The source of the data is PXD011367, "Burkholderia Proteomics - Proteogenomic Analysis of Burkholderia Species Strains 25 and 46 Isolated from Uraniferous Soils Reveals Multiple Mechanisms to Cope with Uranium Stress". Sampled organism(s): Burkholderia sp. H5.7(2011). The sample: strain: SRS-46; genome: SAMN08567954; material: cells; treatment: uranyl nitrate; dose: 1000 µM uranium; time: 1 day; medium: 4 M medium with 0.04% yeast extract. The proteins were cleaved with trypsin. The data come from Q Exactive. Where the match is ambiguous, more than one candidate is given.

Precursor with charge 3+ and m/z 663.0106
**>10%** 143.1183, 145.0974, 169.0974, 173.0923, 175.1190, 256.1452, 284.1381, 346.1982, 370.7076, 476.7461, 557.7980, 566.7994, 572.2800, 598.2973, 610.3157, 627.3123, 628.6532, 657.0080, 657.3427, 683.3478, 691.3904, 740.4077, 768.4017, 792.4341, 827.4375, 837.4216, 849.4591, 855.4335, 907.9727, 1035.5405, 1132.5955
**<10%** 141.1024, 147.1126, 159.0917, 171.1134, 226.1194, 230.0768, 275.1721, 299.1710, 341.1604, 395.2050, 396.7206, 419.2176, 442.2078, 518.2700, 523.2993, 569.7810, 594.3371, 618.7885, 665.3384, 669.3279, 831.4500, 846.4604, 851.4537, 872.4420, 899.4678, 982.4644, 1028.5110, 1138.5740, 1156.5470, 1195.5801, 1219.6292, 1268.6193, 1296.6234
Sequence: TAAGRDPVSPWGTPAKGYR
How sure: almost certain, 99%
Molecular formula: C88H135N27O26
Calculated monoisotopic mass: 1986.0072 Da
Intensity explained: 84%
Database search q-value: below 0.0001
Precursor neutral mass: 1986.010 Da
Peak labels: internal PA-CO at 141.10, a2 at 145.10, imm W at 159.09, internal PA at 169.10, b2 at 173.09, y1 at 175.12, b3-H2O at 226.12, internal PW-CO at 256.15, internal PW at 284.14, internal PWG at 341.16, y6^2 at 346.20, y3 at 395.21, y7^2 at 396.72, b9-H2O^2 at 419.22, internal PWGT at 442.21, b10^2 at 476.75, y9^2 at 518.27, y4 at 523.30, y10-H2O^2 at 557.80, y10^2 at 566.80, b11^2 at 569.78, b6 at 572.28, y5 at 594.34, b12^2 at 598.30, y11^2 at 610.32, parent-H2O^3 at 657.01, parent-NH3^3 at 657.34, b7 at 669.33, y6 at 691.39, a8 at 740.41, b8 at 768.40, y7 at 792.43, a9 at 827.44, y8-H2O at 831.45, b9-H2O at 837.42, y8 at 849.46, b9 at 855.43, y16^2 at 872.44, y17^2 at 907.97, y9 at 1035.54, y10 at 1132.60, b11 at 1138.57, b12 at 1195.58, y11 at 1219.63, b13 at 1296.62